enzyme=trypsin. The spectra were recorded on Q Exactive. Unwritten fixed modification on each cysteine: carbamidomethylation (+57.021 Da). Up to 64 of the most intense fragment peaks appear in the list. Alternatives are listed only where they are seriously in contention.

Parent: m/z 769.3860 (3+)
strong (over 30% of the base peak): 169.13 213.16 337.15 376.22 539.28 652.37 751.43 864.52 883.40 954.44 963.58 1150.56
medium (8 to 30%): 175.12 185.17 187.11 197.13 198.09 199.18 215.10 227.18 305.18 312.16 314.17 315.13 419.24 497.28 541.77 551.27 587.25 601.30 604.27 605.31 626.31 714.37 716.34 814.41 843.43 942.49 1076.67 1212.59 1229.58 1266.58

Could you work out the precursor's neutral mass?
In daltons, 2305.136, from (m/z − 1.00728) × 3.

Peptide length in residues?
Residue count: 21.

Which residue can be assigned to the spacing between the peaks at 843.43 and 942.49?
The separation is 99.06, consistent with valine (V) at residue mass 99.07.

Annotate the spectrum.
175.12 -> y1, 419.24 -> y3, 605.31 -> y5, 883.40 -> y7, 954.44 -> y8, 1150.56 -> y10, 227.18 -> b2, 601.30 -> b6, 843.43 -> b8, 942.49 -> b9, 199.18 -> a2, 312.16 -> internal VDP, 314.17 -> internal VVD

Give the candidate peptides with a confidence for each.
ILGGMEIEVVDPVADYADLMR 0.99